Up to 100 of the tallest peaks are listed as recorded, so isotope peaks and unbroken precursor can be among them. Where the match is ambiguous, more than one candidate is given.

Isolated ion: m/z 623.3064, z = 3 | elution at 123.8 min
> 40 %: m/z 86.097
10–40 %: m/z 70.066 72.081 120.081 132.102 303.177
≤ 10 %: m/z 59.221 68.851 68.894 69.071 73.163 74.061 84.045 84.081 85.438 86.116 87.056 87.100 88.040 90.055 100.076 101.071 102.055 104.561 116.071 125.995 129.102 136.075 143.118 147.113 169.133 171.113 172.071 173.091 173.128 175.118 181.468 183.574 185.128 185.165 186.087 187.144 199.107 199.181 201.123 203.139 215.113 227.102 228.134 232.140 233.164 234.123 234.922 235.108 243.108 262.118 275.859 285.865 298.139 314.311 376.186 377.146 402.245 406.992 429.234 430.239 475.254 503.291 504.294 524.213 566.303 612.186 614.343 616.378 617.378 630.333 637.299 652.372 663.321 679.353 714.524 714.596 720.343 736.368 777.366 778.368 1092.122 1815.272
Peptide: NFDFIVLGGGAGGC(cam)TVAGR
Estimated confidence: 99%
PTMs: carbamidomethylation on C14 | Precursor error: -3.9 ppm | Explained intensity: 61% | Cleavages seen: 13 of 18 | Protein: Glucose-methanol-choline oxidoreductase (CNAG_05258, J9VS38) | Residues: 14-32 | Species: Cryptococcus neoformans | Neutral mass: 1866.897 Da | Residues whose order the peaks leave open: N1-F2, L7-A11
Interpreted peaks:
imm(V): 72.081
imm(T): 74.061
imm(L/I): 86.097
a1: 87.056
imm(L/I) isotope: 87.100
imm(D): 88.040
imm(F): 120.081
int LG-CO: 143.118
int LG: 171.113
int GGG: 172.071
int TV-CO: 173.128
y1: 175.118
int GGA: 186.087
int TV: 201.123
y2-NH3: 215.113
int LGG: 228.134
y2: 232.140
a2: 234.123
int GGGA: 243.108
b2: 262.118
y3: 303.177
int DFI: 376.186
b3: 377.146
y4: 402.245
int DFIV: 475.254
y5: 503.291
y5 isotope: 504.294
b4: 524.213
b5: 637.299
y6: 663.321
y7: 720.343
b6: 736.368
y8: 777.366
y8 isotope: 778.368

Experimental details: The sample originates from Cryptococcus neoformans VNI. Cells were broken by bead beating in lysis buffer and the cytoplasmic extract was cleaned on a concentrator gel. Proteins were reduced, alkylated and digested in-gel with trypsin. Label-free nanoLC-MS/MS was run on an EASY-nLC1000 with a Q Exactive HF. Experimental condition: strain: clinical isolate 2807 (VNI); material: cytoplasmic protein extract of yeast cells; medium: minimal medium. Enzyme used for proteolysis: trypsin. Instrument | Q Exactive HF.